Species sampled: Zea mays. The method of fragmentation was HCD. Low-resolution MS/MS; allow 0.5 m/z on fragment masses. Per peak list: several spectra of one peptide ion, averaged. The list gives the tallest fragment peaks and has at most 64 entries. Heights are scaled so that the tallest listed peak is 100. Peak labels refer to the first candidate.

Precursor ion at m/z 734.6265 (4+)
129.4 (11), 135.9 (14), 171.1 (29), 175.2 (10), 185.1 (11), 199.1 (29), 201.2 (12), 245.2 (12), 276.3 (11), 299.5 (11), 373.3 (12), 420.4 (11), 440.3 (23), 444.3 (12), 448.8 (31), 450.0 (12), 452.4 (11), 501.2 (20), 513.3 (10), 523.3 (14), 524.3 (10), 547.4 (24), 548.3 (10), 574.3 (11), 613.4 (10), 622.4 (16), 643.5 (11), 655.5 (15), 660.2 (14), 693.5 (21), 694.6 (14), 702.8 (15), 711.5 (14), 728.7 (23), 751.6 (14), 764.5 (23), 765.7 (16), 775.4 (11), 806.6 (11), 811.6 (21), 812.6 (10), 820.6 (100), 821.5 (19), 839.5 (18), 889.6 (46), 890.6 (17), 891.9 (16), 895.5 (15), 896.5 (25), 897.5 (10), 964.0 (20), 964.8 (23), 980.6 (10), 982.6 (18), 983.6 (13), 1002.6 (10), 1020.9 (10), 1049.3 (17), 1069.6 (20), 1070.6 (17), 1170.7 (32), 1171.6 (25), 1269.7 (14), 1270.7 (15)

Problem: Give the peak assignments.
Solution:
| m/z | ion |
|---|---|
| 175.2 | y1+ +R |
| 440.3 | y4+ +PAP |
| 655.5 | y6+ +SQ |
| 889.6 | y8+ +PH |
| 1002.6 | y9+ +L |
| 728.7 | y13++ |
| 820.6 | y15++ +PS |
| 964.0 | y18++ +SSL |
| 1020.9 | y19++ +I |
| 1049.3 | y20++ +G |
| 245.2 | b2+ +PM[Oxidation] |
| 373.3 | b3+ +Q |
| 444.3 | b4+ +A |
| 501.2 | b5+ +G |
| 711.5 | b7+ +PL |
| 839.5 | b8+ +Q |
| 896.5 | b9+ +G |
| 448.8 | b9++ |
| 775.4 | y7-NH3+ |
| 693.5 | b7-H2O+ |
| 890.6 | y8+ isotope |
| 897.5 | b9+ isotope |

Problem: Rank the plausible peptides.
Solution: PM[Oxidation]QAGPLQGISSLPSHTSQLPHSQPAPR, 0.99

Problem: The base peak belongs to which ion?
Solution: You are looking at y15++ at m/z 820.6, which corresponds to the last 15 residues (PSHTSQLPHSQPAPR), charge 2+.

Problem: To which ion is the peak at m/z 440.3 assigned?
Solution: What appears at m/z 440.3 is y4+, namely the last 4 residues (PAPR), charge 1+.

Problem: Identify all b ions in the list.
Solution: b2, b3, b4, b5, b7, b8 and b9.